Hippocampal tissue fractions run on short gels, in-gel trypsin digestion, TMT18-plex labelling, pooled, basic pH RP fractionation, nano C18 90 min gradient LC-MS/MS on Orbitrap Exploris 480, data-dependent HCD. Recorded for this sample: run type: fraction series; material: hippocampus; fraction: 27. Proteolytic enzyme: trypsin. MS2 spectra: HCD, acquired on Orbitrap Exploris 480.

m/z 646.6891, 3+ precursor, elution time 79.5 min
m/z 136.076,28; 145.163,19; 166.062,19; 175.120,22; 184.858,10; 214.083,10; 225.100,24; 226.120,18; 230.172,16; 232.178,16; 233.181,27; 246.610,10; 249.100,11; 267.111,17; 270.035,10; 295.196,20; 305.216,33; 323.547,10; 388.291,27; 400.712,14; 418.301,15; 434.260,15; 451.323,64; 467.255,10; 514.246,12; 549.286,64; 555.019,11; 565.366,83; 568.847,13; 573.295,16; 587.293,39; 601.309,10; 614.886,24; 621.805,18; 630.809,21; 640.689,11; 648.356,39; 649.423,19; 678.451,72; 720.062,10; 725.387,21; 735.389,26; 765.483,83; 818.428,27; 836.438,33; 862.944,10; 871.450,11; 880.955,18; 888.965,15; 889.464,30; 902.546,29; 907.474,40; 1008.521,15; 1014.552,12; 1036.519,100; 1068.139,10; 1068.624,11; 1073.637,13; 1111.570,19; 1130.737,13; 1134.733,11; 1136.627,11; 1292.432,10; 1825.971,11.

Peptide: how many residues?
12 amino acid residues.

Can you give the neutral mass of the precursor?
The m/z less the proton mass (1.00728), all multiplied by 3, is 1937.045 Da.

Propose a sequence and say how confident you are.
(+304.21)-EDVSTAEHSLNK(+304.21), confident, 99%

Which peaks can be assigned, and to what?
[(225.10, "int HS"), (249.10, "int EH-H2O"), (267.11, "int EH"), (305.22, "intact tag"), (434.26, "b1"), (451.32, "y1"), (549.29, "b2"), (565.37, "y2"), (587.29, "b8²⁺"), (621.81, "b9-H2O²⁺"), (630.81, "b9²⁺"), (640.69, "p-H2O³⁺"), (648.36, "b3"), (678.45, "y3"), (735.39, "b4"), (765.48, "y4"), (818.43, "b5-H2O"), (836.44, "b5"), (889.46, "b6-H2O"), (902.55, "y5"), (907.47, "b6"), (1008.52, "a7"), (1014.55, "y6-NH3"), (1036.52, "b7")]

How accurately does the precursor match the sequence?
Compared with the calculated m/z (646.6856), the error amounts to +5.3 ppm.